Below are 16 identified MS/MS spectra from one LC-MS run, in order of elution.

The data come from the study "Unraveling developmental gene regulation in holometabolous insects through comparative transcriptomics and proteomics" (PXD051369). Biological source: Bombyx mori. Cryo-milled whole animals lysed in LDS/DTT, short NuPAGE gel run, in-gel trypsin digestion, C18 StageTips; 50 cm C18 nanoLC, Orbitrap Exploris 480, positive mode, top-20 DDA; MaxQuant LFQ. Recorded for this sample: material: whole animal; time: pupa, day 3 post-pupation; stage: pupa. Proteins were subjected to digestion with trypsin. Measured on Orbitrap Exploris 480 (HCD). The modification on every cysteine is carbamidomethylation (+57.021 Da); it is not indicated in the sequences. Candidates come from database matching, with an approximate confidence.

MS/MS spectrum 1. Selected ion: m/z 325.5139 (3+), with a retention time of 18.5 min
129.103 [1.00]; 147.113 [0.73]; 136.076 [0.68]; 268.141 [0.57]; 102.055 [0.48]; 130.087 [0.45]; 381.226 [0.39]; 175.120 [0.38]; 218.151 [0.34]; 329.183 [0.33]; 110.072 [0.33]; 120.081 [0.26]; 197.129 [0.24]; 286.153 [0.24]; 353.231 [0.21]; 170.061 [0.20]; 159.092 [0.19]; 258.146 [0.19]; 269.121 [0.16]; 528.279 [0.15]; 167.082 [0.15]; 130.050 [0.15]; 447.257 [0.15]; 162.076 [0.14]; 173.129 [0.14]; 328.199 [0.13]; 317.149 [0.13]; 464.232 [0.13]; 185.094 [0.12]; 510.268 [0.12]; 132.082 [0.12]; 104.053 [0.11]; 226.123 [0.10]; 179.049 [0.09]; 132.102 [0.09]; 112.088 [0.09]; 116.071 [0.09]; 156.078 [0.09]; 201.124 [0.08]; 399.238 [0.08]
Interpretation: ERLETQAK
Estimated confidence: almost certain, 99%
Precursor error: +0.6 ppm | Intensity explained: 54% | Residues whose order the peaks leave open: E1-R2, T5-Q6
Fragment matches: a1 102.055; imm R-NH3 112.088; y1-H2O 129.103; y1-NH3 130.087; y1 147.113; y2-NH3 201.124; y2 218.151; b2-H2O 268.141; b2 286.153; y3-H2O 328.199; y3-NH3 329.183; b3-H2O 381.226; b3 399.238; y4 447.257; b4-H2O 510.268; b4 528.279

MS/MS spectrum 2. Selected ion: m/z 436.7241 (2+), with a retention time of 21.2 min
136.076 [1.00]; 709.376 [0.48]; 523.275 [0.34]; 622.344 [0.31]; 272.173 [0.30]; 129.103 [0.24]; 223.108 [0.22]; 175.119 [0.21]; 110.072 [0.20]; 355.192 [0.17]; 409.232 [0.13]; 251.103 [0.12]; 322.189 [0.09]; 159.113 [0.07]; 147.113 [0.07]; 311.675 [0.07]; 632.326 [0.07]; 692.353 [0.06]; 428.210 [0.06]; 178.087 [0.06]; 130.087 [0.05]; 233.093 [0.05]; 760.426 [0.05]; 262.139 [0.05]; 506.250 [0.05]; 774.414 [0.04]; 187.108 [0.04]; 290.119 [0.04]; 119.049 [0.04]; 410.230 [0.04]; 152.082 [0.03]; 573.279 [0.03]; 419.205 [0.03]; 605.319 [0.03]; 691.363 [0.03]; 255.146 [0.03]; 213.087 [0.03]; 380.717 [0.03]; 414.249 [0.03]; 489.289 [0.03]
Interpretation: YSVNHPR
Estimated confidence: almost certain, 99%
Precursor error: +4.1 ppm | Intensity explained: 80% | Residues whose order the peaks leave open: none
Fragment matches: imm H 110.072; imm Y 136.076; int SV-CO 159.113; y1 175.119; int SV 187.108; a2 223.108; b2-H2O 233.093; b2 251.103; y2-NH3 255.146; y4²⁺ 262.139; y2 272.173; y5²⁺ 311.675; y6²⁺ 355.192; y3 409.232; p-NH3²⁺ 428.210; y4-NH3 506.250; y4 523.275; y5-NH3 605.319; y5 622.344; y6-H2O 691.363; y6-NH3 692.353; y6 709.376

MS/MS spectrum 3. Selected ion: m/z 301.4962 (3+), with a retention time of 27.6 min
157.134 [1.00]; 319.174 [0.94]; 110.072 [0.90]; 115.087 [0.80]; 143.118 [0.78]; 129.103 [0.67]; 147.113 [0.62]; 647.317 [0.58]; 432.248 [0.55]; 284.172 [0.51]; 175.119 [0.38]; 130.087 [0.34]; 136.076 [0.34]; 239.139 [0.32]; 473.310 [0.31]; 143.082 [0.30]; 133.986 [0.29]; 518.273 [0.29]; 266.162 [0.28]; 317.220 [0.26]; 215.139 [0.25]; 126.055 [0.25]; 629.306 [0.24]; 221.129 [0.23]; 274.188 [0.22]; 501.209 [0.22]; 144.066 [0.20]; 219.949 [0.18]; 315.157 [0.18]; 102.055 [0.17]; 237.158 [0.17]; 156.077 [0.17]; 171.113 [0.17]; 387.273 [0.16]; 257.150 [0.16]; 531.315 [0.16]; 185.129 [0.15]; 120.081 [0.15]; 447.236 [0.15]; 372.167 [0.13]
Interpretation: AAIEAYHK
Estimated confidence: almost certain, 99%
Precursor error: +1.1 ppm | Intensity explained: 47% | Residues whose order the peaks leave open: none
Fragment matches: imm E 102.055; imm H 110.072; a2 115.087; y1-H2O 129.103; y1-NH3 130.087; imm Y 136.076; b2 143.082; y1 147.113; y2-H2O 266.162; y2 284.172; y5-H2O²⁺ 315.157; int AYH 372.167; y3 447.236; int EAYH 501.209; y4 518.273; y5-H2O 629.306; y5 647.317

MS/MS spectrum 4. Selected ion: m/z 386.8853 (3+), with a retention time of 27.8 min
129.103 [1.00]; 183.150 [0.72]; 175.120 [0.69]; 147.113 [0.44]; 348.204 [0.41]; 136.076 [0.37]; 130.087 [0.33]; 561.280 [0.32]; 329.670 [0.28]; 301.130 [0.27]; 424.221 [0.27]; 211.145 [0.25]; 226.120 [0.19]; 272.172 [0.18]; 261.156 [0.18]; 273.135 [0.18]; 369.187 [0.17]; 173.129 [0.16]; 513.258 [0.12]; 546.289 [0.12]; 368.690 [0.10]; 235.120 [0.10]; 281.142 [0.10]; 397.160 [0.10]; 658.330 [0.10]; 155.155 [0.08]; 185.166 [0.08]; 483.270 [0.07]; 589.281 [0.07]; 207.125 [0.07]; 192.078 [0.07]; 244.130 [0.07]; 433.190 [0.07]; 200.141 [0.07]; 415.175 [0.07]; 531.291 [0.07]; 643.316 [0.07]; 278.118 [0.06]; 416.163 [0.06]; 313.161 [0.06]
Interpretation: KLNTLNHYR
Estimated confidence: highly likely, 90%
Precursor error: +3.0 ppm | Intensity explained: 14% | Residues whose order the peaks leave open: K1-L5, N6-Y8
Fragment matches: imm Y 136.076; y1 175.120; y4 589.281

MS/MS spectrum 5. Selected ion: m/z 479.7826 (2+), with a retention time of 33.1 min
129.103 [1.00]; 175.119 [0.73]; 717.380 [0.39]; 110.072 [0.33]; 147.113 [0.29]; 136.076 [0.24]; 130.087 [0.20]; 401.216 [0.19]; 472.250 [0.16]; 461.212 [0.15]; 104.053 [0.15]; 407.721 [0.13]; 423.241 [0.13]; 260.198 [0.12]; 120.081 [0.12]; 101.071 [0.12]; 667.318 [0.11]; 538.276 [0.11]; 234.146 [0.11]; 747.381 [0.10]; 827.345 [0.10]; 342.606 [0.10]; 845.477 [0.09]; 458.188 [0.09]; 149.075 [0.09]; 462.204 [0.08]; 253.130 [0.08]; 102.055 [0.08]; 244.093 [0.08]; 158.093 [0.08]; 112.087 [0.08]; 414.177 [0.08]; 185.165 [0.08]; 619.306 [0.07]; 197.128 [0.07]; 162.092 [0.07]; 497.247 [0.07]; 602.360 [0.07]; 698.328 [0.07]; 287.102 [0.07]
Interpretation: LKDVNELK
Estimated confidence: almost certain, 99%
Precursor error: +1.2 ppm | Intensity explained: 37% | Residues whose order the peaks leave open: D3-E6
Fragment matches: imm E 102.055; y1-H2O 129.103; y1-NH3 130.087; y1 147.113; y2 260.198; y7²⁺ 423.241; int DVNE 458.188; y6 717.380; y7 845.477

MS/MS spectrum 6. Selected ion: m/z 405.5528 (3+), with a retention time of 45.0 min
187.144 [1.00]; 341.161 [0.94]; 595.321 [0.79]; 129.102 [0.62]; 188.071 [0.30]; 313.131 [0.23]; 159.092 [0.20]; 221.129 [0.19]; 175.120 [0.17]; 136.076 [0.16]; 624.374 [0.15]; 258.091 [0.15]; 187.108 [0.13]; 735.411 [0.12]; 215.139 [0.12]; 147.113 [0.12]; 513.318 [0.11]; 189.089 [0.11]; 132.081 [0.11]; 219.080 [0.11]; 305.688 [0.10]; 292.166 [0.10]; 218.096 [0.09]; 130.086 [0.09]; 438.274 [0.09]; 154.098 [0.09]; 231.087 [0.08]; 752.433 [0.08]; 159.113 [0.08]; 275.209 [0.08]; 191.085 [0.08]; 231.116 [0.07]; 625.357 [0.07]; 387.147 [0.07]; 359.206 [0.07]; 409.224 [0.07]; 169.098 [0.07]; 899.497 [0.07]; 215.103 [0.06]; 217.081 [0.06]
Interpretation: VDTFQSVYKK
Estimated confidence: almost certain, 99%
Precursor error: +1.9 ppm | Intensity explained: 24% | Residues whose order the peaks leave open: V1-D2, S6-V7
Fragment matches: y1-H2O 129.102; y1-NH3 130.086; imm Y 136.076; y1 147.113; a2 187.108; b2 215.103; y2 275.209; y3 438.274; y5 624.374; y6-NH3 735.411; y6 752.433; y7 899.497

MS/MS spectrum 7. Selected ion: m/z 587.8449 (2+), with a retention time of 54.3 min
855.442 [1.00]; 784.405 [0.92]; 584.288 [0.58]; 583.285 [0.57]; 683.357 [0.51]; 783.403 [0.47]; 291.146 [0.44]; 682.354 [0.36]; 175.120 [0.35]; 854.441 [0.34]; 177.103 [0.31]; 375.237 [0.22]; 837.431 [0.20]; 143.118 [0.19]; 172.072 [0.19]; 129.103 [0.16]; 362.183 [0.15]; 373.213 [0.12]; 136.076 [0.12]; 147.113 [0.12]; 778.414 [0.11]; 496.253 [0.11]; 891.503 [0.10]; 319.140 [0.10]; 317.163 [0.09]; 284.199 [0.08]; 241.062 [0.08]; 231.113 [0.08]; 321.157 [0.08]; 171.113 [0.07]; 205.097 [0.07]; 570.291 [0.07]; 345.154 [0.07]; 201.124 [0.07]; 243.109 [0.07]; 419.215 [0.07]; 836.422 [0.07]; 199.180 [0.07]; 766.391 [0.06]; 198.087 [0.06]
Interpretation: GIIINYKPEK
Estimated confidence: highly likely, 90%
Precursor error: -0.4 ppm | Intensity explained: 12% | Residues whose order the peaks leave open: G1-I2, N5-K7, P8-E9
Fragment matches: y1-H2O 129.103; imm Y 136.076; a2 143.118; y1 147.113; b2 171.113; b3 284.199; y3 373.213; y6 778.414; y7 891.503
Apparently also in the isolation window: GGGFATVSSAYR/2 at m/z 586.79, with b3 172.072; y1 175.120; b4 319.140; y4 496.253; y5 583.285; y6 682.354; y7 783.403; y8 854.441

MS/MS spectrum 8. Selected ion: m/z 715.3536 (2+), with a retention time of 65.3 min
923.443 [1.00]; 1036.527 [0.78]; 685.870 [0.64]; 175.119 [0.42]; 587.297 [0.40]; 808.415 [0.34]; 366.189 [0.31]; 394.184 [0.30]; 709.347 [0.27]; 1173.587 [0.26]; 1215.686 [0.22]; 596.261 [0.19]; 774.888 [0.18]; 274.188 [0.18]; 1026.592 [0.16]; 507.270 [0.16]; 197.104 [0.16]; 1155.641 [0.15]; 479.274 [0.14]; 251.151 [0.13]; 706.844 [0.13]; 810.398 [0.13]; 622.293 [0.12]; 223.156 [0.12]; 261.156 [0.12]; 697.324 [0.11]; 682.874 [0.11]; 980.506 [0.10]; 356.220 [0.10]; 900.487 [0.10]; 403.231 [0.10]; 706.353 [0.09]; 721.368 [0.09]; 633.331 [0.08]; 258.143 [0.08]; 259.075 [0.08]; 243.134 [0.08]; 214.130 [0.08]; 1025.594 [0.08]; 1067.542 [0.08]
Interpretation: AGQHLDVICFNR
Estimated confidence: almost certain, 99%
Precursor error: -0.4 ppm | Intensity explained: 63% | Residues whose order the peaks leave open: A1-Q3, C9-N11
Fragment matches: y1 175.119; int HL-CO 223.156; int HL 251.151; a4 366.189; b4 394.184; a5 479.274; b5 507.270; y9²⁺ 587.297; y4 596.261; b6 622.293; p-H2O²⁺ 706.353; p-NH3²⁺ 706.844; y5 709.347; b7 721.368; y6 808.415; y7 923.443; y8 1036.527; y9 1173.587

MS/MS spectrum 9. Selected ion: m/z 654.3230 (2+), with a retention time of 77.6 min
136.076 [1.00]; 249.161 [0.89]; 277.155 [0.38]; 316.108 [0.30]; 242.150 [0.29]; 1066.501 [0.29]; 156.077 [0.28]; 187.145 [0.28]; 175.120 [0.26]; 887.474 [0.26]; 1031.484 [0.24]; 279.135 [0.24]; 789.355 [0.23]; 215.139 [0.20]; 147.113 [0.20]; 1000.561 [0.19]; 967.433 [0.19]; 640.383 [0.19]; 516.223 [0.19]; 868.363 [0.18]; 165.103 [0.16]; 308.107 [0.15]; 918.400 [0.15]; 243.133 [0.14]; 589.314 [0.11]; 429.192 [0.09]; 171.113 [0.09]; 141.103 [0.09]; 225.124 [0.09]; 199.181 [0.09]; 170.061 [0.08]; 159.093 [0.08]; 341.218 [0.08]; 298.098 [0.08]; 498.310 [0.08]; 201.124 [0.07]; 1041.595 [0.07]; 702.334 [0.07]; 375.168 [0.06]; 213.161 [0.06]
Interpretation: LQVVFNDEMGR
Estimated confidence: highly likely, 90%
Precursor error: -1.9 ppm | Intensity explained: 17% | Residues whose order the peaks leave open: L1-Q2, F5-G10
Fragment matches: y1 175.120; b2-NH3 225.124; b2 242.150; b3 341.218; y7 868.363; y8 967.433; y9 1066.501

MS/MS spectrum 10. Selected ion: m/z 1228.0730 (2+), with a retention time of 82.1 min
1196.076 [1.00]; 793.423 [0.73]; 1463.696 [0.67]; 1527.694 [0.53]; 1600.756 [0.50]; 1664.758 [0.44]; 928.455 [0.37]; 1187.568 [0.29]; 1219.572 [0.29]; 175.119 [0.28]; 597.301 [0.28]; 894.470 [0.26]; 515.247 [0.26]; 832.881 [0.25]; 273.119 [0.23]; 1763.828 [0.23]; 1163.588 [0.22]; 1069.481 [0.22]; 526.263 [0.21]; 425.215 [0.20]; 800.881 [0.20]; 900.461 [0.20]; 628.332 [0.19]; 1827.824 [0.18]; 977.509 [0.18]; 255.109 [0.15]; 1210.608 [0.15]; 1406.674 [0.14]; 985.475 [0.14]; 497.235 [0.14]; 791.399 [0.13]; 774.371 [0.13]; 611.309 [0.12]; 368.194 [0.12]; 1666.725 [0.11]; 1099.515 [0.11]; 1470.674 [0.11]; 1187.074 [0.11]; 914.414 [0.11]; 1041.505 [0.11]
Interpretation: ANSLELYHGNEWM(+15.99)TPVATSYR
Estimated confidence: almost certain, 99%
Precursor error: +1.6 ppm | Intensity explained: 91% | Residues whose order the peaks leave open: A1-S3, L4-E5, E11-W12, P15-V16, S19-Y20
Fragment matches: y1 175.119; b3-H2O 255.109; b3 273.119; b4-H2O 368.194; y3 425.215; b5-H2O 497.235; b5 515.247; y4 526.263; y5 597.301; b6-NH3 611.309; b6 628.332; b7-NH3 774.371; b7 791.399; y7 793.423; y14-CH4SO²⁺ 800.881; y14²⁺ 832.881; y8 894.470; a8 900.461; y15²⁺ 914.414; b8 928.455; y9-CH4SO 977.509; b9 985.475; y9 1041.505; b10 1099.515; y10-CH4SO 1163.588; p-CH4SO²⁺ 1196.076; p-NH3²⁺ 1219.572; y12-CH4SO 1406.674; y13-CH4SO 1463.696; y12 1470.674; y13 1527.694; y14-CH4SO 1600.756; y14 1664.758; y15-CH4SO 1763.828; y15 1827.824

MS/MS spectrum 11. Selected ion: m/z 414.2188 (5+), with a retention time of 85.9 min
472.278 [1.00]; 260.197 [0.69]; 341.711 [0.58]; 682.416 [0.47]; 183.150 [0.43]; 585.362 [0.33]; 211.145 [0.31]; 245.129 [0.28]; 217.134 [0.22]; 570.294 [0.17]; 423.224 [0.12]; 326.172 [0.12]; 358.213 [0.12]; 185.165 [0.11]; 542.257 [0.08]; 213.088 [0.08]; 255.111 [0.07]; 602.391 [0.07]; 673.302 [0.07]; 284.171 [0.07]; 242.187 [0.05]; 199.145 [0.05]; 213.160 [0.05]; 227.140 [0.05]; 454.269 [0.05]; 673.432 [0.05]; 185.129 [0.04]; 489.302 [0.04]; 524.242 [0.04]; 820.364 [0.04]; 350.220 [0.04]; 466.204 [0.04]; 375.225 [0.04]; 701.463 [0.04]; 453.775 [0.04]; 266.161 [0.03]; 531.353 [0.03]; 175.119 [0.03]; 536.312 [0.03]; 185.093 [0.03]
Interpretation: IVLHVKEDLAEFMEEHK
Estimated confidence: highly likely, 90%
Precursor error: +3.4 ppm | Intensity explained: 9% | Residues whose order the peaks leave open: I1-V2, L3-E11, H16-K17
Fragment matches: a2 185.165; b2 213.160; y2-H2O 266.161; y2 284.171; y7-H2O²⁺ 466.204; y4-H2O 524.242; y4 542.257; y5 673.302; b6-NH3 673.432; y6 820.364

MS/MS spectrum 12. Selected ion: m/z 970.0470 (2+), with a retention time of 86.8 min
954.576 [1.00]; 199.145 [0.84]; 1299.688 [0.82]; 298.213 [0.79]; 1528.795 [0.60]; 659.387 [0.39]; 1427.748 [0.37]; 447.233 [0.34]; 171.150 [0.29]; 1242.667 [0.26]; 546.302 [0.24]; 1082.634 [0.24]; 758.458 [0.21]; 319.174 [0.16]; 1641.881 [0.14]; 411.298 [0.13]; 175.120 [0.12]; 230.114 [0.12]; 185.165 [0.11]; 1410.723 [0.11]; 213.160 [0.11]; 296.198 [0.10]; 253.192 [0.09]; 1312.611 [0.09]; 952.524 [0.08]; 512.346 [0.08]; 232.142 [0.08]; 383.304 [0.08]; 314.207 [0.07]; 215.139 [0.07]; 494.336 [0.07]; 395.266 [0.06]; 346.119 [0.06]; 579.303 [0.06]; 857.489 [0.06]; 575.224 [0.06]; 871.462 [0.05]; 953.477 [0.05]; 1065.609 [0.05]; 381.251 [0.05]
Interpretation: VVVITQGCQPVVLVQSGR
Estimated confidence: almost certain, 99%
Precursor error: +3.8 ppm | Intensity explained: 92% | Residues whose order the peaks leave open: P10-V11
Fragment matches: a2 171.150; y1 175.120; int VI-CO 185.165; b2 199.145; int VI 213.160; int IT 215.139; int TQ 230.114; y2 232.142; int PVV 296.198; b3 298.213; int VIT 314.207; y3 319.174; int QGC 346.119; a4 383.304; b4 411.298; y4 447.233; b5-H2O 494.336; b5 512.346; y5 546.302; y6 659.387; y7 758.458; y9 954.576; y10-NH3 1065.609; y10 1082.634; y11 1242.667; y12 1299.688; y13-NH3 1410.723; y13 1427.748; y14 1528.795; y15 1641.881

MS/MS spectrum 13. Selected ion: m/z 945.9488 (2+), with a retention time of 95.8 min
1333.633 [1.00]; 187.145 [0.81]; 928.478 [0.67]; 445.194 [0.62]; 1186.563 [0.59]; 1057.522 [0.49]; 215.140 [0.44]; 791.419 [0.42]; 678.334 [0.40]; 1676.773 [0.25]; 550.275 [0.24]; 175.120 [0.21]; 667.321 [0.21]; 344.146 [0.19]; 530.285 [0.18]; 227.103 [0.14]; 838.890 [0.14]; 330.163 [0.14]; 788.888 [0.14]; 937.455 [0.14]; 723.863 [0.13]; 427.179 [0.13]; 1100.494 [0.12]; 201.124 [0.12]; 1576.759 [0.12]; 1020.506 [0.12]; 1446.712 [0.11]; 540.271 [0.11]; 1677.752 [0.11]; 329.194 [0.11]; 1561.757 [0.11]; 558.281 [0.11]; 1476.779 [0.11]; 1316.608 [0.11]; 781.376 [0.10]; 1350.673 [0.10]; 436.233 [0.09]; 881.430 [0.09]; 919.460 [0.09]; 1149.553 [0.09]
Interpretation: TLDDIFEEHLQNFNR
Estimated confidence: highly likely, 90%
Precursor error: -4.1 ppm | Intensity explained: 82% | Residues whose order the peaks leave open: T1-L2, F13-N14
Fragment matches: y1 175.120; a2 187.145; b2 215.140; int LDD 344.146; y3 436.233; b4 445.194; a5 530.285; b5-H2O 540.271; y4 550.275; b5 558.281; y10²⁺ 667.321; y5 678.334; y11²⁺ 723.863; y12²⁺ 781.376; y6 791.419; y13²⁺ 838.890; y7 928.478; y8 1057.522; b9 1100.494; y9 1186.563; y10-NH3 1316.608; y10 1333.633; y11 1446.712; y12 1561.757; y13 1676.773

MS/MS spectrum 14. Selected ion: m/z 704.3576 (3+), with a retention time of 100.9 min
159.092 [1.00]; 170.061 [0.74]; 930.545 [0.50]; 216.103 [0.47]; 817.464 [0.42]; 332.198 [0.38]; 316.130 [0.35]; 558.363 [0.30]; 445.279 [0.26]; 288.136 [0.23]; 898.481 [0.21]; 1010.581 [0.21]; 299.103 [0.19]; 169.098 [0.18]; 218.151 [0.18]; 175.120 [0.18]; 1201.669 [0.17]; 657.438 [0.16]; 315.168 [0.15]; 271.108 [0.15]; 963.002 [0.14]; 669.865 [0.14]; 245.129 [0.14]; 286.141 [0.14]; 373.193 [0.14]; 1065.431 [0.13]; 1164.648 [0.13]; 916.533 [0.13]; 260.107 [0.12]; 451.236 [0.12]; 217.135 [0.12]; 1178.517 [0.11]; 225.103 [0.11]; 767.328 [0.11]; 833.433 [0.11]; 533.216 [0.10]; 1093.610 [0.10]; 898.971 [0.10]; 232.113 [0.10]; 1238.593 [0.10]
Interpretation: WELQSEHGDLVCVLINAK
Estimated confidence: almost certain, 99%
Precursor error: -0.4 ppm | Intensity explained: 57% | Residues whose order the peaks leave open: L3-E6, G8-L10, A17-K18
Fragment matches: imm W 159.092; y2 218.151; int VC-CO 232.113; int VC 260.107; int GDL 286.141; a2 288.136; y3-NH3 315.168; b2 316.130; y3 332.198; int LVC 373.193; y4 445.279; b9-NH3²⁺ 533.216; y5 558.363; y6 657.438; y12²⁺ 669.865; y7 817.464; y16²⁺ 898.481; y8 916.533; y17²⁺ 963.002; b9-NH3 1065.431; b10-NH3 1178.517; y11 1201.669

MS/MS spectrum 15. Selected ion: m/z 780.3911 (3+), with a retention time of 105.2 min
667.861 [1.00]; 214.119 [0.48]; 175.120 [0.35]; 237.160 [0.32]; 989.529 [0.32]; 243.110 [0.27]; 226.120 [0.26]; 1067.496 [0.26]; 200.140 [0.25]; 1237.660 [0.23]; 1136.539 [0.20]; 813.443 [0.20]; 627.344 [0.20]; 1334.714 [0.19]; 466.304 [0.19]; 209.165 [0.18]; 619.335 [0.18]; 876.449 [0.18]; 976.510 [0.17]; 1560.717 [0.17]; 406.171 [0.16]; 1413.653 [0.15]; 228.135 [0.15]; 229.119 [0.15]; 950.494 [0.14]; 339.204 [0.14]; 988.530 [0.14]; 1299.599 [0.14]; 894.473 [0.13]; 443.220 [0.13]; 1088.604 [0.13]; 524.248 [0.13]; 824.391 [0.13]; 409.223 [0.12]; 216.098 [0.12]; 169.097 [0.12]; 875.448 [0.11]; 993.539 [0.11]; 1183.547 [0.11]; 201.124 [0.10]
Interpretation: VNLNPQLFNYCYSVALMHR
Estimated confidence: highly likely, 90%
Precursor error: +7.0 ppm | Intensity explained: 28% | Residues whose order the peaks leave open: V1-N2, L3-L7, S13-V14, A15-L16, M17-H18
Fragment matches: y1 175.120; b2 214.119; int PQL 339.204; y3 443.220; y5 627.344; y7 813.443; y8 976.510; y9 1136.539; y10 1299.599; y11 1413.653; y12 1560.717

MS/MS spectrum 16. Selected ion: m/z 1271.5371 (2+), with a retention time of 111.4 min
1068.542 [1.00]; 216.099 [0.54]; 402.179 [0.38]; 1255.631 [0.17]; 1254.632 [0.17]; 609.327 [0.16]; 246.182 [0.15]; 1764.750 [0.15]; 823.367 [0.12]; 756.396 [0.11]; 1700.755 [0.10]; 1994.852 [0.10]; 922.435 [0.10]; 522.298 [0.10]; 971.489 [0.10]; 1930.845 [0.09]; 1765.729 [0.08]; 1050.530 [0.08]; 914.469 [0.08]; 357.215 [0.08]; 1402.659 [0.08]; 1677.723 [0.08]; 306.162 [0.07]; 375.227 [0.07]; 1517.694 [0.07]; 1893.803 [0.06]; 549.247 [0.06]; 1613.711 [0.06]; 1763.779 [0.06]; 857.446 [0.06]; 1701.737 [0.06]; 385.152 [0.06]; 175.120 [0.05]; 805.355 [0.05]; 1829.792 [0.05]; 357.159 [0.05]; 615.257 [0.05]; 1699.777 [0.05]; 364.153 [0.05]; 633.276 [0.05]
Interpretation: TNWFTESCDM(+15.99)WPGGTFSFEVK
Estimated confidence: almost certain, 99%
Precursor error: -0.8 ppm | Intensity explained: 68% | Residues whose order the peaks leave open: T1-N2, T5-M10, V20-K21
Fragment matches: b2 216.099; y2 246.182; y3-H2O 357.215; int SFE 364.153; y3 375.227; b3-NH3 385.152; b3 402.179; y4 522.298; b4 549.247; y5 609.327; b5-NH3 633.276; y6 756.396; y7 857.446; y8 914.469; y9 971.489; y10-H2O 1050.530; y10 1068.542; y11 1254.632; y11 M+1 1255.631